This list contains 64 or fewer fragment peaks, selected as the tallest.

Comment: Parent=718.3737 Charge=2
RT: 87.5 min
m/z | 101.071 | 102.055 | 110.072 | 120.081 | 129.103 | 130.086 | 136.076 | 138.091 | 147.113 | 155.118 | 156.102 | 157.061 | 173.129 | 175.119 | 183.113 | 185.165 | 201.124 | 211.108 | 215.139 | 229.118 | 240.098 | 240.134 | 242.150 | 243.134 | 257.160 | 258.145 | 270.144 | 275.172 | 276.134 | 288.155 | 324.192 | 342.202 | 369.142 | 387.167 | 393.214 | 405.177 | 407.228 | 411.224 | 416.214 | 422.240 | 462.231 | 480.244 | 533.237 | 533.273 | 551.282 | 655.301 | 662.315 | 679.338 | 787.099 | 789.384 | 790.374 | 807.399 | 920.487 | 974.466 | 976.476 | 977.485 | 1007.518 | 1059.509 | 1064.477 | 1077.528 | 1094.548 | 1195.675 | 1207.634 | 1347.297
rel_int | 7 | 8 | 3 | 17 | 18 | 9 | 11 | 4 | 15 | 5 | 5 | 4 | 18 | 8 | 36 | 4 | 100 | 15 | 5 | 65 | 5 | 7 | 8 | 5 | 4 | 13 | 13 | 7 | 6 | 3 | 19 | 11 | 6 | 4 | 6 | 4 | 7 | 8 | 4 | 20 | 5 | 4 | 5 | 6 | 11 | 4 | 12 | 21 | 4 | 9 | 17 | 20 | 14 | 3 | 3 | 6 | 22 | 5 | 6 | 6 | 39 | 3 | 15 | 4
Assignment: EVLSSLQQEFQK
Confidence in the match: 0.99
Modifications: none
Chemical formula: C63H102N16O22
Precursor error: -1.8 ppm
Intensity explained: 76%
Bonds covered: 10 of 11
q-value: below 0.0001
Protein match: Prefoldin subunit 6 (pfdn6, A0A8C4I0C5)
Protein positions: 106-117
Taxon: Dicentrarchus labrax
Measured neutral mass: 1434.733 Da
Stretches of unproven order: E1-V2
Peak labels: 101.071 = Q immonium, 102.055 = a1, 120.081 = F immonium, 129.103 = y1-H2O, 130.086 = y1-NH3, 147.113 = y1, 201.124 = a2, 211.108 = b2-H2O, 229.118 = b2, 242.150 = LQ internal, 257.160 = y2-H2O, 258.145 = y2-NH3, 270.144 = LSS-H2O internal, 275.172 = y2, 276.134 = FQ internal, 288.155 = LSS internal, 324.192 = b3-H2O, 342.202 = b3, 387.167 = QEF-H2O internal, 405.177 = QEF internal, 411.224 = b4-H2O, 416.214 = SSLQ internal, 422.240 = y3, 533.237 = QQEF internal, 533.273 = y4-H2O, 551.282 = y4, 662.315 = y5-NH3, 679.338 = y5, 789.384 = y6-H2O, 790.374 = y6-NH3, 807.399 = y6, 920.487 = y7, 1007.518 = y8, 1077.528 = y9-NH3, 1094.548 = y9, 1207.634 = y10

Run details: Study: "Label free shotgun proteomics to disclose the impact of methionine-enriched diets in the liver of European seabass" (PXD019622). In terms of species, the sample is from Dicentrarchus labrax. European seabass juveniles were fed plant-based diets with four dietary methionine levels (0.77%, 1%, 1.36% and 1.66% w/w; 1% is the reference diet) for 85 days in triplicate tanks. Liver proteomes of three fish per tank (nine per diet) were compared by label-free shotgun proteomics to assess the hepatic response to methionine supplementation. Recorded for this sample: material: liver; time: 85 days of feeding. Proteolysis was carried out with trypsin. Which instrument? Q Exactive.